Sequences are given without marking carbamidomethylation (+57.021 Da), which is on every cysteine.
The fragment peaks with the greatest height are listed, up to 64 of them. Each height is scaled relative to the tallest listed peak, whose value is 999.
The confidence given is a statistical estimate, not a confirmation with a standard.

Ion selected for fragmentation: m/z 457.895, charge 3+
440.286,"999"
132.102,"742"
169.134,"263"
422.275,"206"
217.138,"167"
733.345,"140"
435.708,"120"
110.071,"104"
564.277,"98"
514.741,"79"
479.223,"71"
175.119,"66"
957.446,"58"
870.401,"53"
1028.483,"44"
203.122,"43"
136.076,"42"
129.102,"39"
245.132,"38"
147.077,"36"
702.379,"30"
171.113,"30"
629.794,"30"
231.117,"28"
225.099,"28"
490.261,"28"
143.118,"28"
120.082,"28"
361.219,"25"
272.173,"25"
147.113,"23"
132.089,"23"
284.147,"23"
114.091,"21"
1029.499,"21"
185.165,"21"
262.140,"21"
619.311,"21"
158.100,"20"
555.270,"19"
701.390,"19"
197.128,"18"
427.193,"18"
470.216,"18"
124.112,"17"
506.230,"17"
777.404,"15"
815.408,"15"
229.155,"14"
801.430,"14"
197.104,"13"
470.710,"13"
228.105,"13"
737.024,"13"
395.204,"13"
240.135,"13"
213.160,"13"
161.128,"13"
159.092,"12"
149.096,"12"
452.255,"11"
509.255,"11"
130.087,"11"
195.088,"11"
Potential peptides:
#1 LMVASHNEESVR [firm]
Modifications: none; Theoretical neutral mass: 1370.6612 Da; Specificity: one end was not made by the enzyme; Order not shown by the fragments: S10-V11
Peak identities: a2 at 217.138; y6 at 733.345; y7 2+ at 435.708; H immonium at 110.071; y10 2+ at 564.277; y9 2+ at 514.741; y8 2+ at 479.223; y1 at 175.119; y8 at 957.446; y7 at 870.401; y9 at 1028.483; b2 at 245.132; y11 2+ at 629.794; y4 at 490.261; y3 at 361.219; y5 at 619.311; y10-H2O 2+ at 555.270; y7-NH3 2+ at 427.193; y8-H2O 2+ at 470.216; b9 2+ at 506.230; y8-NH3 2+ at 470.710; int VASH at 395.204

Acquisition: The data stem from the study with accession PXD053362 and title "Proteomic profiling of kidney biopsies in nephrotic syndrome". Sample species: Homo sapiens. Sample conditions: material: laser-microdissected kidney biopsy tissue (FFPE); clinical group: idiopathic nephrotic syndrome. The proteins underwent trypsin digestion. Fragment spectra were generated by HCD and measured on Orbitrap Exploris 480.